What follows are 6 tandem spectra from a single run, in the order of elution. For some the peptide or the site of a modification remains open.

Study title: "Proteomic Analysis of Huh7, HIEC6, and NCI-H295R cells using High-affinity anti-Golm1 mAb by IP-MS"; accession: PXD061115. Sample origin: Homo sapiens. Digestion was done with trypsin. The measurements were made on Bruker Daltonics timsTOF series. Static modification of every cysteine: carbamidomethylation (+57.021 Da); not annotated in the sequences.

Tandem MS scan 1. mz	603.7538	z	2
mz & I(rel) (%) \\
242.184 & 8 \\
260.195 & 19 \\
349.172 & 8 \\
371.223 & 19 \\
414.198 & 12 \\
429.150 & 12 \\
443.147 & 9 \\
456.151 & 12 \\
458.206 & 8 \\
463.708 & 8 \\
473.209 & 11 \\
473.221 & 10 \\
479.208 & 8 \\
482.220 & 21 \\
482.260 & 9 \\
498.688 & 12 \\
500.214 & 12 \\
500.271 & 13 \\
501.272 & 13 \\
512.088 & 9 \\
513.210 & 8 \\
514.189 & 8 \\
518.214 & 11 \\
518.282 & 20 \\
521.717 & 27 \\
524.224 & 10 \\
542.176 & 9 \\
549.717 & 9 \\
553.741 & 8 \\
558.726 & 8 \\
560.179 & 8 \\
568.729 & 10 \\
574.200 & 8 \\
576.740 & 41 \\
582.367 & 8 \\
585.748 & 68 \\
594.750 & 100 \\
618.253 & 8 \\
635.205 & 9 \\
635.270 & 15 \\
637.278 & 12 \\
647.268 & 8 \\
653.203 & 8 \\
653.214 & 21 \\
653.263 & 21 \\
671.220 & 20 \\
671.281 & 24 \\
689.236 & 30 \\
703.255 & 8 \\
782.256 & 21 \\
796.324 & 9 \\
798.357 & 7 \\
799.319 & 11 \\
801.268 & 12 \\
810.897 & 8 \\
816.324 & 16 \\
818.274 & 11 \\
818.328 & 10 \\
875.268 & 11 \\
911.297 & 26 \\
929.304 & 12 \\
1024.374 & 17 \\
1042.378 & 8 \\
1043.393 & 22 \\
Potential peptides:
1) EDKYEEEIK, carrying an aluminium ion in place of three protons (+23.958 Da) at an undetermined site, 90%
Peak annotations: 242.184 (y2-H2O); 260.195 (y2); 371.223 (y3-H2O); 473.209 (y7-NH3++); 500.271 (y4-H2O); 518.282 (y4); 594.750 (prec-H2O++); 653.263 (y5-H2O); 671.220 (b5-H2O); 671.281 (y5); 689.236 (b5); 816.324 (y6-H2O); 818.274 (b6); 929.304 (b7-H2O); 1042.378 (b8-H2O); 1043.393 (b8-NH3)

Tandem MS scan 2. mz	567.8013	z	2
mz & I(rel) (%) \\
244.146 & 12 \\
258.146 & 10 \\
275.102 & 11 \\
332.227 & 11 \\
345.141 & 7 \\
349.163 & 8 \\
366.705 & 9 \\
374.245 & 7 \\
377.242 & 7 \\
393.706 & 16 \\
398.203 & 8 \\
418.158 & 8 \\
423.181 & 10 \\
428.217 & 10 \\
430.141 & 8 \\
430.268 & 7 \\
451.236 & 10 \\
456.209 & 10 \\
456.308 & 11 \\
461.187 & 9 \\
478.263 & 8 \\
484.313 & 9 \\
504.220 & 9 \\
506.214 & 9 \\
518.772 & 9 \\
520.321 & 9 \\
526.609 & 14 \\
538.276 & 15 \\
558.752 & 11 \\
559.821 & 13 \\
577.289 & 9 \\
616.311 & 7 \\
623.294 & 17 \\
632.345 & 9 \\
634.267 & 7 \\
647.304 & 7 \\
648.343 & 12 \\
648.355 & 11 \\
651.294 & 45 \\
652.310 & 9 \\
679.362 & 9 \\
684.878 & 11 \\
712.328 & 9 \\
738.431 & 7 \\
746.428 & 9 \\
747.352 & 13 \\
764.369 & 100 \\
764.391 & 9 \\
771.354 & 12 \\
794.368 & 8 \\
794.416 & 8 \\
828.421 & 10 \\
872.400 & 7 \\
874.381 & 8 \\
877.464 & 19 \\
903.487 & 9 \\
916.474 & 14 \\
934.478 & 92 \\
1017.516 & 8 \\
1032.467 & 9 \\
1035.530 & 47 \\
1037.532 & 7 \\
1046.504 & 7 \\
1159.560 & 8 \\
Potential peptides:
1) VTGLLSQSDSK, 99%
Mods: none
Elemental formula: C47H83N13O19
Theoretical neutral mass: 1133.5928 Da
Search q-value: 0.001
Protein match: Myosin-9 (MYH9, P35579)
Protein's organism: Homo sapiens
Peak annotations: 258.146 (b3); 418.158 (int. SQSD); 484.313 (b5); 634.267 (y6-NH3); 651.294 (y6); 747.352 (y7-NH3); 764.369 (y7); 877.464 (y8); 916.474 (y9-H2O); 934.478 (y9); 1017.516 (y10-H2O); 1035.530 (y10)

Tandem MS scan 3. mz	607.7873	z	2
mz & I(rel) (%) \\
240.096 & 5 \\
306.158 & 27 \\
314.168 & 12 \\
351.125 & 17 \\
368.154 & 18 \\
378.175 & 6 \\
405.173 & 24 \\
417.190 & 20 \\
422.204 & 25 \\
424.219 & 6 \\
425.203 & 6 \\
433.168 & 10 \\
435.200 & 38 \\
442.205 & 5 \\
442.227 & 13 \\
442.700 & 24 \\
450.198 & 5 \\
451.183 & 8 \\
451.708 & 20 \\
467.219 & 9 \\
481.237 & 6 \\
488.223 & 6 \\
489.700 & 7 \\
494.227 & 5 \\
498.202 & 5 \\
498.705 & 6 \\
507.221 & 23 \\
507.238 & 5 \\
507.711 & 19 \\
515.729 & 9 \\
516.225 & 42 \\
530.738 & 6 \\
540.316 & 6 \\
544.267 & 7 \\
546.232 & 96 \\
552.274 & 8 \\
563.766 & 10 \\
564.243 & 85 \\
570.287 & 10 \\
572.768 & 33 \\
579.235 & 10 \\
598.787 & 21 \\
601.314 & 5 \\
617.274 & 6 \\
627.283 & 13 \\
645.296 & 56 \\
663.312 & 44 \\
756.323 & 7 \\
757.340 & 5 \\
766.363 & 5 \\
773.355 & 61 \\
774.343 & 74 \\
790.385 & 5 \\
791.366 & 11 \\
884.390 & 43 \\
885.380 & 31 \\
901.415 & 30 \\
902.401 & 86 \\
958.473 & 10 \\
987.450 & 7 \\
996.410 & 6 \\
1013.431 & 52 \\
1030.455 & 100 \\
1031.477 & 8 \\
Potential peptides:
1) ALEQQVE(-h2o)EMR, 65%
2) ALEQQVEE(-h2o)MR, 10%
Too few site-determining ions to place the modification firmly.
Peak annotations, assuming the first: 306.158 (y2); 314.168 (b3); 378.175 (y6-H2O++); 417.190 (y3-H2O); 424.219 (b4-H2O); 425.203 (b4-NH3); 435.200 (y3); 442.205 (y7-H2O++); 442.227 (b4); 442.700 (y7-NH3++); 467.219 (int. QQVE(-h2o)); 507.221 (y8-NH3++); 515.729 (y8++); 546.232 (y4); 552.274 (b5-H2O); 563.766 (y9-NH3++); 570.287 (b5); 598.787 (prec-H2O++); 627.283 (y5-H2O); 645.296 (y5); 756.323 (y6-NH3); 773.355 (y6); 884.390 (y7-NH3); 901.415 (y7); 1013.431 (y8-NH3); 1030.455 (y8)

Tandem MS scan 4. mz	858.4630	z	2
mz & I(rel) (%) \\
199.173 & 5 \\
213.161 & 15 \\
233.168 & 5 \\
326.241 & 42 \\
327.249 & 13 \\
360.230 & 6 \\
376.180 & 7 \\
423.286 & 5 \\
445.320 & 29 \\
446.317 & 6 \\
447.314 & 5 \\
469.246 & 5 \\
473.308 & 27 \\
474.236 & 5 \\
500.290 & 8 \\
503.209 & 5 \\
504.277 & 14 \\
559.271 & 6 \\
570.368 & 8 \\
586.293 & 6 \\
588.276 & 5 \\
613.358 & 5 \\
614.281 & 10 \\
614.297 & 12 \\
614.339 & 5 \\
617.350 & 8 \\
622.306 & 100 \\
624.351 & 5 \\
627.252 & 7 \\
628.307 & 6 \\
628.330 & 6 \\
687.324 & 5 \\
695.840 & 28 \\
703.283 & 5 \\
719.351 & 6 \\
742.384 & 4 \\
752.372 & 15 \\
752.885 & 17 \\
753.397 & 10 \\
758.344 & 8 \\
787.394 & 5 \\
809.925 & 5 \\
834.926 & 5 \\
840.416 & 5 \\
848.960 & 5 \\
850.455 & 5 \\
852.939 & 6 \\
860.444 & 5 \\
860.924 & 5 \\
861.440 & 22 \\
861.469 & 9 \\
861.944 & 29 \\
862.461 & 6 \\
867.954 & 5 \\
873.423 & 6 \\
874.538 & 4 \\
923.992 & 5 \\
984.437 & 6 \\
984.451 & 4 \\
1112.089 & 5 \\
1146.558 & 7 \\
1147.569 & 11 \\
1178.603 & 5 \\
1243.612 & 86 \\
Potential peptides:
1) VILFPPSSEELKDNK, 99%
Mods: none
Elemental formula: C78H126N18O25
Theoretical neutral mass: 1714.9142 Da
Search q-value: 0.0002
Peak annotations: 213.161 (b2); 326.241 (b3); 376.180 (y3); 473.308 (b4); 504.277 (y4); 570.368 (b5); 617.350 (y5); 622.306 (y11++); 687.324 (y12-NH3++); 695.840 (y12++); 752.372 (y13++); 1146.558 (y10); 1243.612 (y11)

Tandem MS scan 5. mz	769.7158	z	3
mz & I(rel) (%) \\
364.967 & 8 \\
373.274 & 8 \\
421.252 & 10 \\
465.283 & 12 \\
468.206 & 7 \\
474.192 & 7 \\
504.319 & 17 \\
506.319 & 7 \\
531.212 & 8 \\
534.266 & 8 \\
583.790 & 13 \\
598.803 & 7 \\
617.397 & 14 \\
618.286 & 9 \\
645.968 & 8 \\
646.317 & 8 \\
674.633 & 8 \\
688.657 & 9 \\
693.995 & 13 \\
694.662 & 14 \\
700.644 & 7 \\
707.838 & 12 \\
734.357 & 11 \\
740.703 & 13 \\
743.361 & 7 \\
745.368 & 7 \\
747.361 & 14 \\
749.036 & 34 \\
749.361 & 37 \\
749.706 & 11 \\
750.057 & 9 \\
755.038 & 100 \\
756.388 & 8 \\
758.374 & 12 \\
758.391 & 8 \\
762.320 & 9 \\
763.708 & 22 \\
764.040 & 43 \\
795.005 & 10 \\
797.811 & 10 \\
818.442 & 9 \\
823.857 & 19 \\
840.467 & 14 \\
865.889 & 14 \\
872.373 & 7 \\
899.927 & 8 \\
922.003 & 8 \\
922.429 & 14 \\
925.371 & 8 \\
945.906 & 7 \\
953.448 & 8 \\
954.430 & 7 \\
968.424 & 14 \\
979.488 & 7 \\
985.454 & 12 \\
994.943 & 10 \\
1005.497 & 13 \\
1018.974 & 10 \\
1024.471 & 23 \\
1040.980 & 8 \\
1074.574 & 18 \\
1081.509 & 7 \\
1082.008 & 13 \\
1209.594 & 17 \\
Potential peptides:
1) IITHPNFNGNTLDNDIMLIK, carrying an aluminium ion in place of three protons (+23.958 Da) at an undetermined site, 40%
Peak annotations: 373.274 (y3); 465.283 (b4); 504.319 (y4); 617.397 (y5); 756.388 (y6); 763.708 (prec-H2O+++); 764.040 (prec-NH3+++); 968.424 (y8-NH3); 985.454 (y8); 1024.471 (b18++); 1040.980 (y18++); 1081.509 (y9-NH3); 1209.594 (b11)

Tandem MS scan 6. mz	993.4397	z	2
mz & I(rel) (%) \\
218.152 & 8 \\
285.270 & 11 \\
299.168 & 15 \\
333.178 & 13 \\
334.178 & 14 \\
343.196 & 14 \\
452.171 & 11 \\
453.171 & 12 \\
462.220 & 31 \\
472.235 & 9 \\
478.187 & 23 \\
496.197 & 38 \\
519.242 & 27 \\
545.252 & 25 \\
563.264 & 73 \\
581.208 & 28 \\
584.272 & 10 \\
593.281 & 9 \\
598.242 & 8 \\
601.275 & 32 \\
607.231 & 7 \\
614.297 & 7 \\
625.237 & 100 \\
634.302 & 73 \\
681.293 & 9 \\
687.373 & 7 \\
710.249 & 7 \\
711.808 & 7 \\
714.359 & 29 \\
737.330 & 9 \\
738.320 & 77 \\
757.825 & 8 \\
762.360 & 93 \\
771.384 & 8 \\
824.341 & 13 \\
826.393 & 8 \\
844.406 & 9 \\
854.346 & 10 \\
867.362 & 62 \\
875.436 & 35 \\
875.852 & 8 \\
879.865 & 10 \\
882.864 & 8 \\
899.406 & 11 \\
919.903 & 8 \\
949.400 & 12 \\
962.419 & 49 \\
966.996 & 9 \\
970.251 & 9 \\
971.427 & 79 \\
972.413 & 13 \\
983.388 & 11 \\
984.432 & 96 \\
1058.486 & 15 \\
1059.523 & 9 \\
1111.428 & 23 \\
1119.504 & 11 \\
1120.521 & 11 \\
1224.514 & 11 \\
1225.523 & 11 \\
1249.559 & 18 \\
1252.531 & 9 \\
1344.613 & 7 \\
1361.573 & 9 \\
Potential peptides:
1) TQLEELEDELQATEDAK, carrying an aluminium ion in place of three protons (+23.958 Da) at an undetermined site, 90%
Peak annotations: 218.152 (y2); 333.178 (y3); 343.196 (b3); 462.220 (y4); 478.187 (b4-H2O); 496.197 (b4); 545.252 (y5-H2O); 563.264 (y5); 607.231 (b5-H2O); 625.237 (b5); 634.302 (y6); 737.330 (y13-NH3++); 738.320 (b6); 762.360 (y7); 867.362 (b7); 875.436 (y8); 984.432 (prec-H2O++); 1111.428 (b9); 1119.504 (y10); 1224.514 (b10); 1225.523 (b10 isotope); 1344.613 (y12-NH3)